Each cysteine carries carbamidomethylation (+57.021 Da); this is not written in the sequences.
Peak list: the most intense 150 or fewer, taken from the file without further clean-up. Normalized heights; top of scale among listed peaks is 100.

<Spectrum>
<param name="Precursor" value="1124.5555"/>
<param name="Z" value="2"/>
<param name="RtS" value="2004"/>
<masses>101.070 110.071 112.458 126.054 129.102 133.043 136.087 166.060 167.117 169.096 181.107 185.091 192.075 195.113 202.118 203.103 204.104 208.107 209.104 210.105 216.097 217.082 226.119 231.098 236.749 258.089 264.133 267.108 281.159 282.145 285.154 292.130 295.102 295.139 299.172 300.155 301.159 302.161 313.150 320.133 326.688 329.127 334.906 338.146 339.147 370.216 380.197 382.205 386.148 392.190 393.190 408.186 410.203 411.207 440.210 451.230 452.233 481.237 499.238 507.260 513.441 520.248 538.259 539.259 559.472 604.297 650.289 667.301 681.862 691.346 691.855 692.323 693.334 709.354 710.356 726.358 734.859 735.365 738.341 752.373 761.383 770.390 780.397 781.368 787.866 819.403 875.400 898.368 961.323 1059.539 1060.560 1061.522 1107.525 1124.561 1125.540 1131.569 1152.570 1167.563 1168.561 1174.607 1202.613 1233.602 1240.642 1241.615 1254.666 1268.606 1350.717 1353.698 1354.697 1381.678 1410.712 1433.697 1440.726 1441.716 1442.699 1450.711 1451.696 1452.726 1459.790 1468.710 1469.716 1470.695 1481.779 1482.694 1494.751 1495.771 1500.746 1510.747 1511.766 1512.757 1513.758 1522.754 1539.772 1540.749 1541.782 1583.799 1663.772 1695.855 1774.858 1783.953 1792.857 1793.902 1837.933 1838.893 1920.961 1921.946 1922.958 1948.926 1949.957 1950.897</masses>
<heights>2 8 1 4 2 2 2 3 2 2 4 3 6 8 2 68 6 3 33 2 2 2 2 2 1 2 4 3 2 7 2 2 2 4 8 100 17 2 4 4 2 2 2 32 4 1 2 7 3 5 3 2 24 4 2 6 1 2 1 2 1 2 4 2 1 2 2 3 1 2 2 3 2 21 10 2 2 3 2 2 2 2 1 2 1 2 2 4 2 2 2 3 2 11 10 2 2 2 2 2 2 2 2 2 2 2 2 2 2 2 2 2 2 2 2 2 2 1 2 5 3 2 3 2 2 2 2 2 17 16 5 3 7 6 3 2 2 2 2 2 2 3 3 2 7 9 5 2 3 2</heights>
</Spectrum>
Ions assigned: imm(Q) at 101.070 | imm(H) at 110.071 | imm(C(cam)) at 133.043 | internal PP-CO at 167.117 | internal AP at 169.096 | a2 at 181.107 | y2-H2O at 185.091 | internal PP at 195.113 | y2 at 203.103 | y2 M+1 at 204.104 | b2 at 209.104 | b2 M+1 at 210.105 | internal SQ at 216.097 | internal SE at 217.082 | internal QP at 226.119 | internal HE at 267.108 | y3-H2O at 282.145 | internal PSQ-H2O at 295.139 | y3 at 300.155 | y3 M+1 at 301.159 | y3 M+2 at 302.161 | internal PSQ at 313.150 | b3-H2O at 320.133 | b3 at 338.146 | b3 M+1 at 339.147 | y4-H2O at 410.203 | y4-H2O M+1 at 411.207 | b4 at 451.230 | b4 M+1 at 452.233 | b5-H2O at 520.248 | b5 at 538.259 | b5 M+1 at 539.259 | b6 at 667.301 | b12++ at 691.346 | y7-NH3 at 692.323 | y7 at 709.354 | y7 M+1 at 710.356 | b13-NH3++ at 726.358 | b13++ at 734.859 | b13++ M+1 at 735.365 | b7 at 738.341 | b14-H2O++ at 761.383 | b14++ at 770.390 | y8 at 780.397 | b8 at 898.368 | b10 at 1167.563 | b10 M+1 at 1168.561 | b11 at 1268.606 | y13 at 1350.717 | a12 at 1353.698 | a12 M+1 at 1354.697 | b12 at 1381.678 | a13 at 1440.726 | b13-H2O at 1450.711 | b13-NH3 at 1451.696 | b13 at 1468.710 | b13 M+1 at 1469.716 | y14 at 1510.747 | a14 at 1511.766 | a14 M+1 at 1512.757 | a14 M+2 at 1513.758 | b14-NH3 at 1522.754 | b14 at 1539.772 | a18 at 1920.961 | b18 at 1948.926
Top candidate: AHELSEACLRTLSAPPSQPPS, probability 99%
PTMs: only the fixed ones
Chemical formula: C95H154N28O33S
Calculated monoisotopic mass: 2247.0954 Da
Backbone bonds with an ion: 14 of 20
Precursor neutral mass: 2247.096 Da
Residues whose order the peaks leave open: A1-H2, L9-R10, P15-Q18, P20-S21

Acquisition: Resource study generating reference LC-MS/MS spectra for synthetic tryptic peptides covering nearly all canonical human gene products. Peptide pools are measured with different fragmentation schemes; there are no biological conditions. The sample: run type: standard. Which fragmentation method? HCD. The sample consists of synthetic peptides.